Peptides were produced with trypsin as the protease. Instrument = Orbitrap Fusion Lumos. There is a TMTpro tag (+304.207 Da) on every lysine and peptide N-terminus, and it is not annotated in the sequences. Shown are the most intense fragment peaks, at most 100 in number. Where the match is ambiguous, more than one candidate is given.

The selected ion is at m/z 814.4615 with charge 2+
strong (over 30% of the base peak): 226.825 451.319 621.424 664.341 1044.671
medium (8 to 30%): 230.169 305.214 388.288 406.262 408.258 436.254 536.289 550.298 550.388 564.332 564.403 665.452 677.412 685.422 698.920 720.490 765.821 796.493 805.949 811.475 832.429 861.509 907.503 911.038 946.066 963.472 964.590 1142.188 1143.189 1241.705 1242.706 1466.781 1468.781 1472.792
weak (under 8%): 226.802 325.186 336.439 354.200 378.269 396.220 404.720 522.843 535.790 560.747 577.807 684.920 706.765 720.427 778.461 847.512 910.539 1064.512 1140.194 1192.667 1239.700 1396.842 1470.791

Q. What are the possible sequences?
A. MNNPAMTIK (0.99)

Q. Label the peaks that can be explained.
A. 451.319: y1+, 664.341: b3+, 305.214: tag ion, 964.590: y6+, 805.949: precursor-NH3++, 832.429: b5+, 665.452: y3+, 436.254: b1+, 796.493: y4+, 550.298: b2+, 963.472: b6+, 564.403: y2+, 408.258: a1+, 1064.512: b7+, 1192.667: y8+
Probable second peptide in the scan: TGTLTEGKPQVVAVK (3+), giving 550.388: y2+, 564.332: b3+, 621.424: y3+, 677.412: b4+, 720.490: y4+, 778.461: b5+, 907.503: b6+, 1044.671: y7+